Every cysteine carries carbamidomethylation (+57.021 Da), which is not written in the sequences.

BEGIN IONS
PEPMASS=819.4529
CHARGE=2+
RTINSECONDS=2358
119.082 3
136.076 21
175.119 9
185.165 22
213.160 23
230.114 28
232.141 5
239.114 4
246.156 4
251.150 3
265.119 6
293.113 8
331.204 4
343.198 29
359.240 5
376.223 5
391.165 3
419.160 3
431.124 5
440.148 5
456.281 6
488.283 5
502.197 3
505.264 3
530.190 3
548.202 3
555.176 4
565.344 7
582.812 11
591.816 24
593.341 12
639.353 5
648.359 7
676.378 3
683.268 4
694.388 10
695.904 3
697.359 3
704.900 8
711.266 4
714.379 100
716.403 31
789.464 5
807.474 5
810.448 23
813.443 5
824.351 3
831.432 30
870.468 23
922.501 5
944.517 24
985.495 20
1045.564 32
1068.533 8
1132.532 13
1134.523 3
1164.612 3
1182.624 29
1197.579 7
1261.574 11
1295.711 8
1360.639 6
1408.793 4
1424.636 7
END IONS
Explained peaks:
1045.564: y11
716.403: y8
831.432: y9
343.198: b3
1182.624: y12
230.114: b2
944.517: y10
591.816: y12^2+
810.448: p-H2O^2+
593.341: b5
582.812: y12-H2O^2+
694.388: b6
175.119: y1
704.900: y14^2+
1295.711: y13
648.359: y13^2+
565.344: a5
456.281: b4
807.474: b7
232.141: y2
639.353: y13-H2O^2+
789.464: b7-H2O
922.501: b8
1408.793: y14
239.114: HT internal
676.378: b6-H2O
1164.612: y12-H2O
251.150: LH internal
Rank 1: TQLLHTLN[Deamidated]GSGLAVGR - 99%
Chemical formula: C70H120N22O23
Calculated monoisotopic mass: 1636.8897 Da
Mass error: +1.0 ppm
Matched intensity: 51%
Bonds covered: 9 of 15
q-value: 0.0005
From protein: Serine--tRNA ligase (serS, Q7N6E7)
Location: 381-396
Taxon: Photorhabdus laumondii

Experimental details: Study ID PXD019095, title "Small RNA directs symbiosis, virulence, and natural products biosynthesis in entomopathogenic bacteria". This sample is of Photorhabdus laumondii origin. The peptides result from digestion with trypsin. The experiment used Q Exactive as its mass spectrometer.